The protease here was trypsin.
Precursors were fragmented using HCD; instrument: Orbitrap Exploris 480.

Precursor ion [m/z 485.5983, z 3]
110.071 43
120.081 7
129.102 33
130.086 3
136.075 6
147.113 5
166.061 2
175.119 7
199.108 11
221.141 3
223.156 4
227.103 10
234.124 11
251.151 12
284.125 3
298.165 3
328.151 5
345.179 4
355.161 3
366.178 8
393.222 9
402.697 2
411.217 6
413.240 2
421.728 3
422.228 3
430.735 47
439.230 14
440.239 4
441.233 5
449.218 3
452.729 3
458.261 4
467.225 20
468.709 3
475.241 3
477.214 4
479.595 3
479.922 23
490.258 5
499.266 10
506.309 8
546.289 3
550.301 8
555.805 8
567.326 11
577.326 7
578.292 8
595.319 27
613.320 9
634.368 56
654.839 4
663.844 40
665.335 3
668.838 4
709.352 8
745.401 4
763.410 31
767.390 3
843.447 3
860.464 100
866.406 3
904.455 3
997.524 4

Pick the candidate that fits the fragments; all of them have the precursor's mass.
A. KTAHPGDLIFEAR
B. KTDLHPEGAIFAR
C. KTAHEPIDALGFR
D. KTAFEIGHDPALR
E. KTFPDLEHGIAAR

B, which is KTDLHPEGAIFAR.

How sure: 99%
Peak assignments:
* 860.464 = y8
* 634.368 = y6
* 430.735 = y8²⁺
* 110.071 = immonium H
* 663.844 = y12²⁺
* 763.410 = y7
* 595.319 = b5
* 479.922 = precursor-NH3³⁺
* 467.225 = int. TDLH
* 251.151 = int. LH
* 199.108 = int. PE-CO
* 567.326 = a5
* 227.103 = int. PE
* 499.266 = y9²⁺
* 613.320 = y11²⁺
* 393.222 = y3
* 366.178 = int. DLH
* 578.292 = b5-NH3
* 555.805 = y10²⁺
* 506.309 = y4
* 120.081 = immonium F
* 175.119 = y1
* 441.233 = b4-NH3
* 328.151 = b3-NH3
* 490.258 = y9-H2O²⁺
* 745.401 = y7-H2O
* 345.179 = b3
* 458.261 = b4
* 997.524 = y9
* 654.839 = y12-H2O²⁺
* 223.156 = int. LH-CO
* 355.161 = int. PEGA
* 479.595 = precursor-H2O³⁺
* 475.241 = b9²⁺
* 298.165 = b5²⁺
* 422.228 = y8-H2O²⁺ 13C
* 284.125 = int. PEG
* 421.728 = y8-H2O²⁺
* 402.697 = b7-NH3²⁺